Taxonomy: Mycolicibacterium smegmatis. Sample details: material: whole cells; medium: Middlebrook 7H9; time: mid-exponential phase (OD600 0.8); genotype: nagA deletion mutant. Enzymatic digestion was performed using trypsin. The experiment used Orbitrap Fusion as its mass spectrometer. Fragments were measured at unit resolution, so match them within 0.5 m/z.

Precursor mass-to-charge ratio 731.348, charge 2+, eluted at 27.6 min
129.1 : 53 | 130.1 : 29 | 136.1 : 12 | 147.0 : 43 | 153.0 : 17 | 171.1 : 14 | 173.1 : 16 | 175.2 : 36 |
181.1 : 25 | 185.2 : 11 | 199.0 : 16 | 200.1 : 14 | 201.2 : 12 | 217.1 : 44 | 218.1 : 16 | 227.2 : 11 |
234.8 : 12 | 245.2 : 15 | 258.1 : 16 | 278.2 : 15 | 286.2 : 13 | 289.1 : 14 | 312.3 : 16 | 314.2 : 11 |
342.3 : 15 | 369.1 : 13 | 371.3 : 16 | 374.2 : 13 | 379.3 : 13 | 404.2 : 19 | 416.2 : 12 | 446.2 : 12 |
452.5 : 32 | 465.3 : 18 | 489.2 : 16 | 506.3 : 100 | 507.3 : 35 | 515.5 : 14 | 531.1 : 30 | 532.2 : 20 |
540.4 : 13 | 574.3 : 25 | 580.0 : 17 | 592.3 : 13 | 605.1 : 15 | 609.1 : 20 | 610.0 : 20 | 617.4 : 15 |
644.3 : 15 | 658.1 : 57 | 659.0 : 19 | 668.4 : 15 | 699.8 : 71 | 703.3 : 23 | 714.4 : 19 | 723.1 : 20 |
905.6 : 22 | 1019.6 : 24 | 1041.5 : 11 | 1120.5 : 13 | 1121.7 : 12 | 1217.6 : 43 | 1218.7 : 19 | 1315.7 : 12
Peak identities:
| m/z | ion |
|---|---|
| 129.1 | y1-H2O |
| 147.0 | y1 |
| 217.1 | a2 |
| 227.2 | b2-H2O |
| 245.2 | b2 |
| 289.1 | y3 |
| 314.2 | a3 |
| 342.3 | b3 |
| 404.2 | y4 |
| 540.4 | b5-NH3 |
| 574.3 | y6 |
| 658.1 | b6 or y13++ |
| 703.3 | y7 |
| 905.6 | y9 |
| 1019.6 | y10 |
| 1041.5 | b10-NH3 |
| 1120.5 | y11 |
| 1217.6 | y12 |
| 1218.7 | y12 M+1 |
| 1315.7 | b13 |
Candidate peptides:
- M[Oxidation]PPTNTTEGLDAAK: very high
PTMs: oxidation on M1
Intensity explained: 35%
Source protein: Two-component system response regulator (MSMEI_0957, I7FXE1)
Position in protein: 58-71
Taxon: Mycolicibacterium smegmatis
Precursor neutral mass: 1460.681 Da
Stretches of unproven order: M1-P2, G9-L10